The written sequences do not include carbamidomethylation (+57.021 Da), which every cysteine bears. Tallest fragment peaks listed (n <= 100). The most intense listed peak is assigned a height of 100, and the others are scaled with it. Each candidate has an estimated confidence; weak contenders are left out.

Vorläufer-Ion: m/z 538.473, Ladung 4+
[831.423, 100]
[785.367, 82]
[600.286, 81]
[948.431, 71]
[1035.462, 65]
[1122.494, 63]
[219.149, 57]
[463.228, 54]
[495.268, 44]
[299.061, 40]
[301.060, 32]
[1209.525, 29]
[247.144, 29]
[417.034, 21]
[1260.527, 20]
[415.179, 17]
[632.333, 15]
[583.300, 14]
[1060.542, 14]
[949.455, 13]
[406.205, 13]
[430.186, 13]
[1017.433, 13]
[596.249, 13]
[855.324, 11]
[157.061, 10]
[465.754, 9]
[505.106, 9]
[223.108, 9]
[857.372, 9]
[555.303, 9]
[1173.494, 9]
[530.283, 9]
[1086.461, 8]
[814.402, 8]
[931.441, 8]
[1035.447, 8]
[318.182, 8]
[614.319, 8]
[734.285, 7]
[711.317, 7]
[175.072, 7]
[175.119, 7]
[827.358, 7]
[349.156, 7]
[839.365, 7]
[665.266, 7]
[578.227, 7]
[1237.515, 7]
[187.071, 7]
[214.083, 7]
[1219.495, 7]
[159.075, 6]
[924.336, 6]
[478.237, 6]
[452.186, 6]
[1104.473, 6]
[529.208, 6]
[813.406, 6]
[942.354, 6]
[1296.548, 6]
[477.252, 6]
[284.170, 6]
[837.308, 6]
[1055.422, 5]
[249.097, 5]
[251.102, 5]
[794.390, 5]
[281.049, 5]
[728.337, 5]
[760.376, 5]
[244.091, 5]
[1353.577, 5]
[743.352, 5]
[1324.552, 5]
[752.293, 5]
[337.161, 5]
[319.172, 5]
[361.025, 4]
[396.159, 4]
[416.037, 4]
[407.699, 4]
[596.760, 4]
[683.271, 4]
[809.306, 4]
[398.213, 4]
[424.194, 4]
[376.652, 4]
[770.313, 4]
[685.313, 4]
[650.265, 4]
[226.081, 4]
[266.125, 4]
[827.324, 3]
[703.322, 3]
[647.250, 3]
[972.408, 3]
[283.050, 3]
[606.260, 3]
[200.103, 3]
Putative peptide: unknown
Measured neutral mass: 2149.863 Da

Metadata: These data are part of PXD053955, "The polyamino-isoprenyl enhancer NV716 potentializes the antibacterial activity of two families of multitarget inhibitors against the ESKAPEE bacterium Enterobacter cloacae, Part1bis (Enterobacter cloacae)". Organism(s): Enterobacter cloacae. Experimental condition: strain: ATCC 23355; material: cell lysate; extract: streptavidin enrichment of click-labelled proteins. Protein digestion was performed with trypsin. The peptides were measured on Q Exactive Plus. Fragment m/z values are singly charged equivalents where a charge could be assigned, and as recorded otherwise.